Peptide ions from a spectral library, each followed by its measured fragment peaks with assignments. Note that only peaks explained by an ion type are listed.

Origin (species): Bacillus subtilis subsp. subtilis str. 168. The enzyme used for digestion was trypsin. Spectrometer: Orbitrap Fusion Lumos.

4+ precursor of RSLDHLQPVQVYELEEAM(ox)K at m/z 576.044
637.354  999 (b(11)++)
587.820  812 (b(10)++)
865.397  485 (y(7)+)
736.354  386 (y(6)+)
783.407  377 (b(13)++)
623.270  327 (y(5)+)
850.452  276 (b(7)+)
523.791  244 (b(9)++)
425.731  158 (b(7)++)
522.607  150 (b(13)+++)
514.734  145 (y(8)++)
1028.460  141 (y(8)+)
494.228  139 (y(4)+)
718.885  130 (b(12)++)
368.681  122 (y(6)++)
392.550  117 (b(10)+++ isotope)
392.216  109 (b(10)+++)
425.573  100 (b(11)+++ isotope)
479.928  98 (b(12)+++ isotope)
293.113  85 (internal YE)
479.593  84 (b(12)+++)
340.198  80 (b(3)-NH3+)
325.187  80 (internal QPV)
425.239  78 (b(11)+++)
801.398  76 (y(7)-CH4SO+)
365.186  67 (y(3)+)
559.272  64 (y(5)-CH4SO+)
672.355  58 (y(6)-CH4SO+)
847.387  55 (y(7)-H2O+)
474.257  49 (b(8)++)
564.268  46 (y(9)++)
197.129  40 (internal PV)
571.793  40 (prec-NH3++++)
424.255  37 (internal PVQV)
392.182  36 (internal VYE)
349.530  30 (b(9)+++)
Assignment confidence: 0.99

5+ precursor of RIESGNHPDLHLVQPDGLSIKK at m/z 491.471
488.269  999 (prec-NH3^5 isotope)
488.069  966 (prec-NH3^5)
475.324  869 (y(4)+)
532.946  804 (b(14)+++)
503.739  683 (b(9)++)
487.869  528 (prec-H2O^5)
622.646  517 (b(17)+++)
628.809  437 (b(11)++)
798.915  382 (b(14)++)
483.292  374 (y(13)+++)
645.430  336 (y(6)+)
734.885  318 (b(13)++)
488.470  310 (prec-NH3^5 2nd isotope)
657.331  291 (b(6)+)
488.669  288 (prec-NH3^5 3rd isotope)
457.237  245 (b(12)+++)
397.699  242 (b(7)++)
270.108  216 (internal PDG)
419.542  213 (b(11)+++)
238.166  201 (y(4)++)
603.974  178 (b(16)+++ isotope)
275.208  176 (y(2)+)
603.639  144 (b(16)+++)
213.087  140 (internal PD)
685.352  139 (b(12)++)
560.280  128 (b(10)++)
323.218  102 (y(6)++)
857.509  102 (y(8)+)
457.314  91 (y(4)-H2O+)
484.773  90 (y(9)-NH3++)
399.236  87 (b(3)+)
789.909  86 (b(14)-H2O++)
388.292  82 (y(3)+)
Assignment confidence: 0.99